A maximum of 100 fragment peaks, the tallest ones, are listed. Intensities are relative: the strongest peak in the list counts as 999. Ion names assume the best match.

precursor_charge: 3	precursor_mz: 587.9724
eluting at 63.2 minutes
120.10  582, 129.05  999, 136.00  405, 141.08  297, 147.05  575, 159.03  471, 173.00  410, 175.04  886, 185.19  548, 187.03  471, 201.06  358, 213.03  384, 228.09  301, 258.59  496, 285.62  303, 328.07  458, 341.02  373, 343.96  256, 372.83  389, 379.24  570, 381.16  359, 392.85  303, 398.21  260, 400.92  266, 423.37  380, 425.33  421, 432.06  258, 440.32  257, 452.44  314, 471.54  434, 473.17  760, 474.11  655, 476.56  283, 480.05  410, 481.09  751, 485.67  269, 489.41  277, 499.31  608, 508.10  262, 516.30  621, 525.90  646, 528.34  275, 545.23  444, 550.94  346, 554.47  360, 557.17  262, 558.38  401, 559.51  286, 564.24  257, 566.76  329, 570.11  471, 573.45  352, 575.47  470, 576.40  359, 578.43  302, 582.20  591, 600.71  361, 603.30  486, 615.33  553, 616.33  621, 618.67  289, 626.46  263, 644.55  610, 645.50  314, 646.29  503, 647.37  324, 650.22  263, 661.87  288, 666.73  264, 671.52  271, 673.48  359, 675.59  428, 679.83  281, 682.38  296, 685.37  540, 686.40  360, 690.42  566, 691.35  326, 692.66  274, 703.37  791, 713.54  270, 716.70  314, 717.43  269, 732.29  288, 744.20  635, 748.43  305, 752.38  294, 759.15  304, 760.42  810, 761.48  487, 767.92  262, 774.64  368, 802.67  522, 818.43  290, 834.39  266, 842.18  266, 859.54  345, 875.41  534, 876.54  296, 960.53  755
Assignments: 175.04 y(1) +R, 379.24 y(3) +GF, 516.30 y(4) +H, 615.33 y(5) +V, 859.54 y(7) +DE, 960.53 y(8) +T, 398.21 b(4), 545.23 b(5) +F, 616.33 b(6) +A, 703.37 b(7) +S, 452.44 b(9)^2 +VT, 692.66 b(13)^2, 528.34 b(5)-17, 129.05 a(1), 582.20 precursor-18^3, 120.10 imm F
Candidate peptides:
- RLAGFASVTDEVHGFR	99%
Modifications: none
Theoretical neutral mass: 1760.8958 Da
Explained intensity: 21%
Bond coverage: 10 of 15
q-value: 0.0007
Protein match: Dyp-type peroxidase (HKX05_05135, A0A7Y7QZ37)
Residues: 128-143
Neutral mass: 1760.895 Da
Residues the ladder does not order: R1-G4, D10-E11, G14-F15

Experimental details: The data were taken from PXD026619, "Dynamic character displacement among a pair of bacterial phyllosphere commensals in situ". Organisms in this study: Rhizobium sp. Leaf68 and Sphingomonas sp. Leaf257. Cleavage enzyme: trypsin. Mass spectrometer Orbitrap Fusion, fragmentation HCD. Fragment tolerance: 0.5 m/z.